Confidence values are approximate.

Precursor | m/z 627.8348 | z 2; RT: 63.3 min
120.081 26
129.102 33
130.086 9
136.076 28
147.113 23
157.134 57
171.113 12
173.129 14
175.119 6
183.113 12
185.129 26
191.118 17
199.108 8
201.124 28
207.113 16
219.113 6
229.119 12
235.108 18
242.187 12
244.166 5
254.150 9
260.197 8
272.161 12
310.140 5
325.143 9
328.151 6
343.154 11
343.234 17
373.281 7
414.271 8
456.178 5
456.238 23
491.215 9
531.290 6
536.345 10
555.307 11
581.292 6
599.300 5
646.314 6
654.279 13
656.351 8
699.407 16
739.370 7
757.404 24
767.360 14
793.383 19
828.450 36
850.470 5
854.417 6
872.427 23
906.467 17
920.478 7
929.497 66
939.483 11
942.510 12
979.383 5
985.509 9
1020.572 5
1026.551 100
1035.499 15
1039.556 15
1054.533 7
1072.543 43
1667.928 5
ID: LDPTEYYLLK
Match confidence: 99%
Modified residues: none | Molecular formula: C60H91N11O18 | Calculated mass: 1253.6544 Da | Error: +0.6 ppm | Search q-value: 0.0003 | Residues the ladder does not order: L1-D2
Explained peaks:
ion	m/z
y1+	147.11
y2+	260.20
y3+	373.28
y4+	536.35
y5+	699.41
y6+	828.45
y7+	929.50
y8+	1026.55
b2+	229.12
y1-H2O+	129.10
y1-NH3+	130.09
y2-H2O+	242.19
a2+	201.12
internal PTE-H2O	310.14
internal PTE	328.15
internal EYY	456.18
internal PTEY	491.22
internal PTEYY	654.28
internal PTEYYL	767.36
imm Y	136.08

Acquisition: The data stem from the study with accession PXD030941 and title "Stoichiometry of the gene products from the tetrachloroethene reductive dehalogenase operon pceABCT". Digestion protease: trypsin. Instrument used: Orbitrap Exploris 480.